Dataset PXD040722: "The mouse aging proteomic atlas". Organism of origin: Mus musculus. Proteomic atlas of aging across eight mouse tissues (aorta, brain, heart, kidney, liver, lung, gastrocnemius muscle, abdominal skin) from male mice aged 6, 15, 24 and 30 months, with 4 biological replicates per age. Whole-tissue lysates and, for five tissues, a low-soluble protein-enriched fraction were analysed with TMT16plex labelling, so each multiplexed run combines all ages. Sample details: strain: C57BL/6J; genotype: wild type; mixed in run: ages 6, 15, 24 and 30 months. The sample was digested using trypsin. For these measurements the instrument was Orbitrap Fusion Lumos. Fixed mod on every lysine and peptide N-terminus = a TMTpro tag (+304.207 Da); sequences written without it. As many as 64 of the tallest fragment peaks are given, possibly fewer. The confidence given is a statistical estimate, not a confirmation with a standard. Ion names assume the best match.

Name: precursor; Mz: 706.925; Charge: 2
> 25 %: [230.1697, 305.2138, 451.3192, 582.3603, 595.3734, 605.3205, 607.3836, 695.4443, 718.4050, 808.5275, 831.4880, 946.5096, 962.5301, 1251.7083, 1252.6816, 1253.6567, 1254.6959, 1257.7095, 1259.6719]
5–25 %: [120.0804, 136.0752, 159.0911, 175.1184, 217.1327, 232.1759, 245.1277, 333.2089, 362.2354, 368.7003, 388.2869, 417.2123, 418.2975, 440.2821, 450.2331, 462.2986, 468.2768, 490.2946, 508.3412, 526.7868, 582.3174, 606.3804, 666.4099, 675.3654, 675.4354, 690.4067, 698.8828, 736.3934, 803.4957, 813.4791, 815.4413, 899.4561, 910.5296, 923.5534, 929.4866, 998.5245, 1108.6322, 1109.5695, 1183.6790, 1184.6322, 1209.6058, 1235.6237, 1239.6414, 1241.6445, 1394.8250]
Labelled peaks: b3 at 605.3205, b5 at 831.4880, y1 at 451.3192, b4 at 718.4050, y2 at 582.3603, tag ion at 305.2138, b6 at 962.5301, y3 at 695.4443, y4 at 808.5275, b1 at 362.2354, b2 at 490.2946, a5 at 803.4957, b5-H2O at 813.4791, y5 at 923.5534, a4 at 690.4067, a2 at 462.2986
Possible sequences:
#1 GQDLIMK: very high, 99%
Elemental formula: C50[13C]14H111N11[15N]4O17S; Bonds covered: 6 of 6; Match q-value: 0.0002; Source protein: DnaJ homolog subfamily A member 4 (Dnaja4, Q9JMC3); Location: 256-262